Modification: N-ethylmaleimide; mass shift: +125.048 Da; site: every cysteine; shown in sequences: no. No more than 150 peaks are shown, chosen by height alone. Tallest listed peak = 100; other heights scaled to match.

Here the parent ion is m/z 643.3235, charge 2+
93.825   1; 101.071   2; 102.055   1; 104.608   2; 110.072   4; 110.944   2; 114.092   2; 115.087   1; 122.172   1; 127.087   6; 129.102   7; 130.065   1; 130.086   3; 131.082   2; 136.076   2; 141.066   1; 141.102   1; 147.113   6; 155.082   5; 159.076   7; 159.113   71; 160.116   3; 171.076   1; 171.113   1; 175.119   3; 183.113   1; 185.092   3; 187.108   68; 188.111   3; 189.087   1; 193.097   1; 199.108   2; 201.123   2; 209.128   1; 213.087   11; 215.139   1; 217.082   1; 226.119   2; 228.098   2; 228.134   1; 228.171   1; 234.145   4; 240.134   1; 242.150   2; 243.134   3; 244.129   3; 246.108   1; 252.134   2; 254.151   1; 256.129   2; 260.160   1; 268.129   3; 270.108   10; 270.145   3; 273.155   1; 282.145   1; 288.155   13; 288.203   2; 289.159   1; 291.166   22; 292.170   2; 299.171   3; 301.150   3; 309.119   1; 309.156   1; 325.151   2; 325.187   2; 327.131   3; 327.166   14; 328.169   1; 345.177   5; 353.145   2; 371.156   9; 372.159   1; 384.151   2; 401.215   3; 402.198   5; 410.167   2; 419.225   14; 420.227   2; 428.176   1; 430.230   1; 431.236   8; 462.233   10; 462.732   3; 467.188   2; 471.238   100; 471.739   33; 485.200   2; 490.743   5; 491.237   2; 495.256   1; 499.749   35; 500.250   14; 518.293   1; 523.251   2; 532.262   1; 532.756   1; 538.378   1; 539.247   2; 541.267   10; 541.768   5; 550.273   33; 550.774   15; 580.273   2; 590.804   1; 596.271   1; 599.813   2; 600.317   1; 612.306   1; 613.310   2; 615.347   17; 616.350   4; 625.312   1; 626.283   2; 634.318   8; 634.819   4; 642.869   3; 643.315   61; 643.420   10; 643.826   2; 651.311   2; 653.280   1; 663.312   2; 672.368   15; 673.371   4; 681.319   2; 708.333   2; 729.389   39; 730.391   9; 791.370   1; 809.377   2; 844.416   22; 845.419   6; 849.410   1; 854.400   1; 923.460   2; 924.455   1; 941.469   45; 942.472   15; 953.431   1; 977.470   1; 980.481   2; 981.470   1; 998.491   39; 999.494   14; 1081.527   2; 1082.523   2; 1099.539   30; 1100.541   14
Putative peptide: SVTGPDGGPVQGSK [0.99]
Modifications: none
Chemical formula: C53H88N16O21
Calculated monoisotopic mass: 1284.6310 Da
Precursor mass error: +1.1 ppm
Intensity explained: 83%
Bonds covered: 13 of 13
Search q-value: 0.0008
Observed mass: 1284.632 Da
Peak assignments: 471.24 -> y10^2 | 159.11 -> a2 | 187.11 -> b2 | 941.47 -> y10 | 998.49 -> y11 | 729.39 -> y8 | 499.75 -> y11^2 | 471.74 -> y10^2 isotope | 550.27 -> y12^2 | 1099.54 -> y12 | 291.17 -> y3 | 844.42 -> y9 | 615.35 -> y6 | 942.47 -> y10 isotope | 672.37 -> y7 | 550.77 -> y12^2 isotope | 419.23 -> y4 | 999.49 -> y11 isotope | 327.17 -> b4-18 | 1100.54 -> y12 isotope | 500.25 -> y11^2 isotope | 288.16 -> b3 | 213.09 -> int PD | 462.23 -> y10-18^2 | 541.27 -> y12-18^2 | 270.11 -> int GPD | 730.39 -> y8 isotope | 371.16 -> int TGPD | 634.32 -> prec-18^2 | 159.08 -> int TG | 129.10 -> y1-18 | 147.11 -> y1 | 845.42 -> y9 isotope | 127.09 -> int GP-28 | 155.08 -> int GP | 345.18 -> b4 | 402.20 -> y4-17 | 490.74 -> y11-18^2 | 541.77 -> y12-18^2 isotope | 234.15 -> y2 | 673.37 -> y7 isotope | 634.82 -> prec-18^2 isotope | 616.35 -> y6 isotope | 327.13 -> int GPDG | 462.73 -> y10-18^2 isotope | 270.15 -> b3-18 | 160.12 -> a2 isotope | 185.09 -> int PD-28 | 188.11 -> b2 isotope | 401.22 -> y4-18 | 130.09 -> y1-17 | 923.46 -> y10-18 | 131.08 -> int TG-28 | 1081.53 -> y12-18 | 980.48 -> y11-18 | 201.12 -> int VT | 292.17 -> y3 isotope | 420.23 -> y4 isotope | 491.24 -> y11-17^2 | 1082.52 -> y12-18 isotope | 256.13 -> int TGP | 523.25 -> int PDGGPV | 325.19 -> int PVQ | 101.07 -> Imm-Q | 599.81 -> y13^2 | 539.25 -> b6-18 | 849.41 -> b10-18 | 183.11 -> int VT-18 | 328.17 -> b4-18 isotope | 289.16 -> b3 isotope | 518.29 -> y5 | 273.16 -> y3-18 | 254.15 -> int GPV | 981.47 -> y11-17 | 590.80 -> y13-18^2 | 596.27 -> b7-18 | 260.16 -> a3 | 372.16 -> int TGPD isotope | 228.13 -> int VQ | 600.32 -> y13^2 isotope | 977.47 -> b11-18 | 141.07 -> int TG-18

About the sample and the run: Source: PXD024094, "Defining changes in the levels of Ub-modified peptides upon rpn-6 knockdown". Species sampled: Caenorhabditis elegans. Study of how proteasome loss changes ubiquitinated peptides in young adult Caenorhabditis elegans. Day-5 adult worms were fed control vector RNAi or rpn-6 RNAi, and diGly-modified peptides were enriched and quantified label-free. Recorded for this sample: material: whole worms; genotype: wild type; time: day 5 of adulthood; extract: diGly (K-ε-GG) peptide enrichment; treatment: vector RNAi (control). The digestion used trypsin. The fragmentation method was HCD, and the measurements were made on Q Exactive HF.